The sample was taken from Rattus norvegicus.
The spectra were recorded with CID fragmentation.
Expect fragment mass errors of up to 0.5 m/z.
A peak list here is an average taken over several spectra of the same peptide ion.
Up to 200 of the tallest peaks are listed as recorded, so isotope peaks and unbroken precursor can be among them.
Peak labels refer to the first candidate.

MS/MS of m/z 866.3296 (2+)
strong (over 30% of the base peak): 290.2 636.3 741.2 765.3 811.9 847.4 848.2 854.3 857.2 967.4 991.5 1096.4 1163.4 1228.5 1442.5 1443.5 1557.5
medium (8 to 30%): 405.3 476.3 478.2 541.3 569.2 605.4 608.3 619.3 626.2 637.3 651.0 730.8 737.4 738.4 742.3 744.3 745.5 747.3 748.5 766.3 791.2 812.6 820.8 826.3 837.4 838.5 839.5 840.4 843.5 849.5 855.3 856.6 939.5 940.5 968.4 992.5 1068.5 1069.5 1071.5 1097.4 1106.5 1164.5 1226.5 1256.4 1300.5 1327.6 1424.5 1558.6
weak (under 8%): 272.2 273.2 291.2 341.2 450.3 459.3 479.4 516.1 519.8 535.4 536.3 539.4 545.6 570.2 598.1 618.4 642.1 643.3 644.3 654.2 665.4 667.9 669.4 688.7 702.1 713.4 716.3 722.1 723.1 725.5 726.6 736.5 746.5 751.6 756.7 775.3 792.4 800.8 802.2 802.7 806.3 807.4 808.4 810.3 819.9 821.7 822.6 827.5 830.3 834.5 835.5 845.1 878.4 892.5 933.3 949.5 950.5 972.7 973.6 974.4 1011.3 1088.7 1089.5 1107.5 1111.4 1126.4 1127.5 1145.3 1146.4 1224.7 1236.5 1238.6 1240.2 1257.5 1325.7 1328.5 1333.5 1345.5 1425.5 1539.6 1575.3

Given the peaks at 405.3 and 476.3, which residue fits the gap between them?
With a residue mass of 71.0, alanine (A) matches the gap of 71.0.

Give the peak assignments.
y2	290.2
y3	405.3
y4	476.3
y5	636.3
y6	765.3
y7	878.4
y8	991.5
y9	1106.5
y10	1163.4
y11	1300.5
y11(2+)	651.0
y12(2+)	730.8
b4	569.2
b5	626.2
b6	741.2
b7	854.3
b8	967.4
b9	1096.4
b10	1256.4
b11	1327.6
b12	1442.5
b13	1557.5
y2-NH3	273.2
y5-NH3	619.3
y6-H2O	747.3
b5-H2O	608.3
b12-H2O	1424.5
b13-H2O	1539.6
a7	826.3
parent-H2O(2+)	857.2
b4 M+1	570.2
y5 M+1	637.3
b6 M+1	742.3
y6 M+1	766.3
b7 M+1	855.3
b8 M+1	968.4
y8 M+1	992.5
b9 M+1	1097.4
y9 M+1	1107.5
y10 M+1	1164.5
b10 M+1	1257.5
b11 M+1	1328.5
b12-H2O M+1	1425.5
b12 M+1	1443.5
b13 M+1	1558.6

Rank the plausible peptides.
E[Glu->pyro-Glu]C[Carbamidomethyl]C[Carbamidomethyl]HGDLLEC[Carbamidomethyl]ADDR
Certainty: very high

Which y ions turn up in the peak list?
y2, y3, y4, y5, y6, y7, y8, y9, y10, y11 and y12.

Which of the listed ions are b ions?
b4, b5, b6, b7, b8, b9, b10, b11, b12 and b13.